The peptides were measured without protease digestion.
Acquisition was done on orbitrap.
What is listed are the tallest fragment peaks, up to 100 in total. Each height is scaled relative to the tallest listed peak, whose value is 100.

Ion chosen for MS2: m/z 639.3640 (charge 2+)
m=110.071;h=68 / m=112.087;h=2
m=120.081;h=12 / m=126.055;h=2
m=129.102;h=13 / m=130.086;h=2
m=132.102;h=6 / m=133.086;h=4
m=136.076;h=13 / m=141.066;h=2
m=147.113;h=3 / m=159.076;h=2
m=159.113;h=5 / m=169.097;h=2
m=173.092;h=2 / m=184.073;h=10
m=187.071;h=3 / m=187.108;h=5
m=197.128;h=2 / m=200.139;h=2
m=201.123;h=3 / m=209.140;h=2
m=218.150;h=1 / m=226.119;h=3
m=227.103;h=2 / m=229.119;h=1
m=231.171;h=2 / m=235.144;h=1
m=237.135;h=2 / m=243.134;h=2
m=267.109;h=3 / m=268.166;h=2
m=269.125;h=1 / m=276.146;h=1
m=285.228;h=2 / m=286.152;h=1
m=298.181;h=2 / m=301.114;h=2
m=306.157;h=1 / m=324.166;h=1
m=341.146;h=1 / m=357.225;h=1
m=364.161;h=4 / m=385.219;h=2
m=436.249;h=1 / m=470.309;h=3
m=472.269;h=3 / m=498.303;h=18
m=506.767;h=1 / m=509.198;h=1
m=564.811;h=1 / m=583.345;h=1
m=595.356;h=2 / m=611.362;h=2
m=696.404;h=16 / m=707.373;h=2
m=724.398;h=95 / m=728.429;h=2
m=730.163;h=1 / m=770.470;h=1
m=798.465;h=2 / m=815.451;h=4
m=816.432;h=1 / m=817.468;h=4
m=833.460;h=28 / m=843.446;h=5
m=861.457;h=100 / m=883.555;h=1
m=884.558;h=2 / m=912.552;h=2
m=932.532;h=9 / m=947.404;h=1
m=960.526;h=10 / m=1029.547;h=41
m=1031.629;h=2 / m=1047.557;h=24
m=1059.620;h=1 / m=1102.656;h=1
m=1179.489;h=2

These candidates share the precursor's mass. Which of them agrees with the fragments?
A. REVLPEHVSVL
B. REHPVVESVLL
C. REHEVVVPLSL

Answer A: REVLPEHVSVL. Matched fragment ions of the b and y series: 11 for A, 2 for B and 2 for C.

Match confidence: near certain
Labelled peaks: 132.102 y1 | 231.171 y2 | 286.152 b2 | 385.219 b3 | 498.303 b4 | 595.356 b5 | 298.181 b5^2 | 724.398 b6 | 861.457 b7 | 960.526 b8 | 1047.557 b9 | 269.125 b2-17 | 707.373 b6-17 | 843.446 b7-18 | 1029.547 b9-18 | 564.811 b10-18^2 | 357.225 a3 | 470.309 a4 | 696.404 a6 | 833.460 a7 | 932.532 a8 | 159.113 int VS-28 | 169.097 int VS-18 | 187.108 int VS | 201.123 int EV-28 | 209.140 int HV-28 | 227.103 int PE | 229.119 int EV | 237.135 int HV | 267.109 int EH | 306.157 int HVS-18 | 324.166 int HVS | 364.161 int PEH | 110.071 immonium H | 112.087 immonium R-17